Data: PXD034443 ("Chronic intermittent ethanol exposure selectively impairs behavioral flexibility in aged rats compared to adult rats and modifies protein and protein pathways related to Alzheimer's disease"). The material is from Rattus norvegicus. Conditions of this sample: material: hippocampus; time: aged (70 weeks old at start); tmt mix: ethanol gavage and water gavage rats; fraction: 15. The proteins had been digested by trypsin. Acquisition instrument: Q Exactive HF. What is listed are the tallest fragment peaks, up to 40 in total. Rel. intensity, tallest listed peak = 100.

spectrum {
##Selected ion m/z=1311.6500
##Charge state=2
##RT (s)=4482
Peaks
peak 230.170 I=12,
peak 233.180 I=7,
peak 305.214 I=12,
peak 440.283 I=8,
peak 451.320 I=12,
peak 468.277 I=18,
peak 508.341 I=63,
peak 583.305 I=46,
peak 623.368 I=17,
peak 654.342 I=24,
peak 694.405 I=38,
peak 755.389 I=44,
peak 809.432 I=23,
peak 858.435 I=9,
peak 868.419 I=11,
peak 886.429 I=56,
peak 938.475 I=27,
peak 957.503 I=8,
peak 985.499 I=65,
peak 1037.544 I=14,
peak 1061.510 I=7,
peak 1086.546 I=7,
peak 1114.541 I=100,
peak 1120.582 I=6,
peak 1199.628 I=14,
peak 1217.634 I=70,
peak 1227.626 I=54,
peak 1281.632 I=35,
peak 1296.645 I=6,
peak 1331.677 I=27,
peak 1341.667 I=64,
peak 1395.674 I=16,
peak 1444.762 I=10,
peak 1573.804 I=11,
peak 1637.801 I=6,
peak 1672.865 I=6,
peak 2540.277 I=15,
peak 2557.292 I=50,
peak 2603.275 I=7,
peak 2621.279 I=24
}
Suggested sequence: [TMTpro]-YDATMVEINPM[Oxidation]VEDADGK[TMTpro] (confident, 99%)
Calculated monoisotopic mass: 2621.2850 Da
Explained intensity: 88%
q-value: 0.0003
Measured neutral mass: 2621.285 Da
Assigned peaks: 451.320 y1, 508.341 y2, 623.368 y3, 694.405 y4, 809.432 y5, 938.475 y6, 1037.544 y7, 1281.632 y9, 1395.674 y10, 1637.801 y12, 468.277 b1, 583.305 b2, 654.342 b3, 755.389 b4, 886.429 b5, 985.499 b6, 1114.541 b7, 1227.626 b8, 1341.667 b9, 1120.582 y8-CH4SO, 1217.634 y9-CH4SO, 1331.677 y10-CH4SO, 1444.762 y11-CH4SO, 1573.804 y12-CH4SO, 1672.865 y13-CH4SO, 868.419 b5-H2O, 440.283 a1, 858.435 a5, 957.503 a6, 1086.546 a7, 1199.628 a8, 305.214 intact tag